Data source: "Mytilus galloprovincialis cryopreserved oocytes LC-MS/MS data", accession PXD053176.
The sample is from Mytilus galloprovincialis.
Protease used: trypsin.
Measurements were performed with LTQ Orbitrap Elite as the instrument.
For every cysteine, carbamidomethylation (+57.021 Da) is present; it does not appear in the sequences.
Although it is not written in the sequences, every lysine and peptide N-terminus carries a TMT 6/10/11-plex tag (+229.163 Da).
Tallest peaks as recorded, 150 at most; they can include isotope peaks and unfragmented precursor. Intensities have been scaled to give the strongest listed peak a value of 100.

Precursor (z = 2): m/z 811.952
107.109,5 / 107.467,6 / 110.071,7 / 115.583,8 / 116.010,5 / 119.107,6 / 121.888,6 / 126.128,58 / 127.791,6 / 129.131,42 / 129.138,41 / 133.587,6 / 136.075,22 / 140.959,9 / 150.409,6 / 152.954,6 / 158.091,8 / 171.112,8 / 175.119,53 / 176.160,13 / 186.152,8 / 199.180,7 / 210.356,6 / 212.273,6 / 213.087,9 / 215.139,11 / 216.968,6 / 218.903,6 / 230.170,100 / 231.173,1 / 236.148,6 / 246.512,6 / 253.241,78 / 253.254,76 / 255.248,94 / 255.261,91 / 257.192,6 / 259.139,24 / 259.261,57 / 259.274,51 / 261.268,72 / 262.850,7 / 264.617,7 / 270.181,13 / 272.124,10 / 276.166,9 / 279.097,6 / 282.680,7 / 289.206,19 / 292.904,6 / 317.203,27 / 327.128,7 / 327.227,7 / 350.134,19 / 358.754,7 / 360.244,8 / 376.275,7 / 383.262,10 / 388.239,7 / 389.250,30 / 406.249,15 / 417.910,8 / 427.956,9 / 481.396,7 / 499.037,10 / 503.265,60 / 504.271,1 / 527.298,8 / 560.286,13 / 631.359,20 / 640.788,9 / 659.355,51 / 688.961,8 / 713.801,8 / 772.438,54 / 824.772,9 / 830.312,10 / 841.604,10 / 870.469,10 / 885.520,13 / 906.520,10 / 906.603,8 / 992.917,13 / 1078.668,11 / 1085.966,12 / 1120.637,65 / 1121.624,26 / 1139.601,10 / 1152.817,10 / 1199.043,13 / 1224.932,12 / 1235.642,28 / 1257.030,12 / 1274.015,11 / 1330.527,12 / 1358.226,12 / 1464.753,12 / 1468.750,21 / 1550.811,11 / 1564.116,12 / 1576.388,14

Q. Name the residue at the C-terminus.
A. R = arginine.

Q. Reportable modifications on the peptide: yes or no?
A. Yes; deamidation on N3.

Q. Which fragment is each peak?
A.
m/z 175.119: y1 +R
m/z 276.166: y2 +T
m/z 389.250: y3 +I
m/z 1120.637: y10
m/z 317.203: b1 +S
m/z 388.239: b2 +A
m/z 503.265: b3 +N(+0.98)
m/z 560.286: b4 +G
m/z 659.355: b5 +V
m/z 772.438: b6 +I
m/z 885.520: b7 +L
m/z 158.091: y1-NH3
m/z 259.139: y2-NH3
m/z 289.206: a1
m/z 360.244: a2
m/z 631.359: a5
m/z 270.181: internal GVI
m/z 272.124: internal N(+0.98)GV
m/z 350.134: internal AYD
m/z 383.262: internal GVIL
m/z 136.075: immonium Y
m/z 230.170: cleaved tag
m/z 126.128: reporter
m/z 129.131: reporter
m/z 129.138: reporter
m/z 231.173: cleaved tag isotope
m/z 504.271: b3 isotope

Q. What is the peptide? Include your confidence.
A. SAN(+0.98)GVILAYDITR
Certainty: 99%

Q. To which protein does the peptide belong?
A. Ras-related protein Rab-43 (MGAL_10B005421, A0A8B6GN73), residues 89 to 101 (shared; other genes: 1).

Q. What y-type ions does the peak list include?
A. y1, y2, y3 and y10.

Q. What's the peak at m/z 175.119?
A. m/z 175.119 = y1; the last residue (R), charge 1+.